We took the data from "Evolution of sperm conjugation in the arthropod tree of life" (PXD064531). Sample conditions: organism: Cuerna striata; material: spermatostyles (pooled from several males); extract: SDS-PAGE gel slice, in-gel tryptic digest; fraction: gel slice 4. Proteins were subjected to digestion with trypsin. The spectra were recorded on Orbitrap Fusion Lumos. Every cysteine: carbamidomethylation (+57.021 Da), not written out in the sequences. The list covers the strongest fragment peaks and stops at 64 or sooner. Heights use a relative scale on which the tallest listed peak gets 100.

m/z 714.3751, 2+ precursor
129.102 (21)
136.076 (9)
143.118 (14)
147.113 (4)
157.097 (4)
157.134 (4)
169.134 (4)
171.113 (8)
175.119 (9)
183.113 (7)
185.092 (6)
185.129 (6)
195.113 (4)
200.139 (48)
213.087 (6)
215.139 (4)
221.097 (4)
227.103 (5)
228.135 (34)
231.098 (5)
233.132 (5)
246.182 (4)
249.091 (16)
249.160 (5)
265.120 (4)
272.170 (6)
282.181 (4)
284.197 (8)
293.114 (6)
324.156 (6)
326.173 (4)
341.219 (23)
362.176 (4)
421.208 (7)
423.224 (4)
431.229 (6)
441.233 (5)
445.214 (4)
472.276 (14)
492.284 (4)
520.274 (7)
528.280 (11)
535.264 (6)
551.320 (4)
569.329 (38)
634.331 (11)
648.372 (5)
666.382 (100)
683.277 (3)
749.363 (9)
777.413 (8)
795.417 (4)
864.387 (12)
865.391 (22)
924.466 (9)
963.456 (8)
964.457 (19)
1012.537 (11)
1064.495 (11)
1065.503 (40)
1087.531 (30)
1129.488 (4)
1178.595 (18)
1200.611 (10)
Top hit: NLIYEEPPPEVK
Estimated probability: 99%
Close rivals: none found
Modified residues: none; Formula: C66H102N14O21; Intensity explained: 56%; Backbone bonds with an ion: 9 of 11; Order not fixed by the main ion series: N1-L2, P9-E10
Assigned peaks:
- 147.11: y1
- 246.18: y2
- 472.28: y4
- 569.33: y5
- 666.38: y6
- 795.42: y7
- 924.47: y8
- 1087.53: y9
- 1200.61: y10
- 228.14: b2
- 341.22: b3
- 129.10: y1-H2O
- 551.32: y5-H2O
- 648.37: y6-H2O
- 777.41: y7-H2O
- 535.26: y9-H2O^2
- 200.14: a2
- 195.11: PP internal
- 227.10: EP internal
- 265.12: YE-CO internal
- 293.11: YE internal
- 324.16: EPP internal
- 326.17: PEV internal
- 421.21: EPPP internal
- 423.22: PPEV internal
- 520.27: PPPEV internal
- 136.08: imm. Y